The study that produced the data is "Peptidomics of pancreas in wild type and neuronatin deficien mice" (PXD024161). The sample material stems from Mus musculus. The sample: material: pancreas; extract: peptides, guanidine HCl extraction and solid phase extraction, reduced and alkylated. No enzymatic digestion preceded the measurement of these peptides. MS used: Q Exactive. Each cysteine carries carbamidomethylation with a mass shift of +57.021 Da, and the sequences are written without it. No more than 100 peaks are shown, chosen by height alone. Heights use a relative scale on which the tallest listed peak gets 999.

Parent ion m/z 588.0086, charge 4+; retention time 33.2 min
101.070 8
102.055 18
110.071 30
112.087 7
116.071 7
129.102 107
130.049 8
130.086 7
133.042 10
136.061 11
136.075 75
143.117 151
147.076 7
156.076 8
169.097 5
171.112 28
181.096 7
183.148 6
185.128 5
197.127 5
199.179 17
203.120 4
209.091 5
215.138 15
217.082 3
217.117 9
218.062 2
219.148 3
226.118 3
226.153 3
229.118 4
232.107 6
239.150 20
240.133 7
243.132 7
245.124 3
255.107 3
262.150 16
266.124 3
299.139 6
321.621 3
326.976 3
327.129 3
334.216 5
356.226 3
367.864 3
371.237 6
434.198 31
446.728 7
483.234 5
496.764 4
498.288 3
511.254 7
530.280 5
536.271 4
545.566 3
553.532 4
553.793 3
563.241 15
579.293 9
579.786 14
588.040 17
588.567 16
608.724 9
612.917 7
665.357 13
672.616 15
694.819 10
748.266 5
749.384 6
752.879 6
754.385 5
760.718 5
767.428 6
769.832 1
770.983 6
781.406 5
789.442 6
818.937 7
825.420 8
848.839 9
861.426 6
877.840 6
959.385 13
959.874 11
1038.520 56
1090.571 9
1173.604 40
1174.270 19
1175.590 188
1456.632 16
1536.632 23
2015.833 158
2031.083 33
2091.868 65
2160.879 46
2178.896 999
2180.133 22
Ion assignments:
262.15,y2
434.20,y4
563.24,y5
1536.63,y13
848.84,y14++
2015.83,y16
672.62,y16+++
2178.90,y17
171.11,b2
245.12,y2-NH3
209.09,y4-NH3++
2160.88,y17-H2O
143.12,a2
197.13,int. LT-H2O
215.14,int. LT
299.14,int. YY-CO
327.13,int. YY
483.23,int. YYR
102.06,immonium E
112.09,immonium R-NH3
133.04,immonium C(cam)
136.08,immonium Y
Sequence: GIYYRCPCERGLTCEGDRS (90%)
Chemical formula: C95H149N31O33S3
Explained intensity: 62%
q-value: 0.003
Source protein: Colipase (Clps, Q9CQC2)
Location: 74-92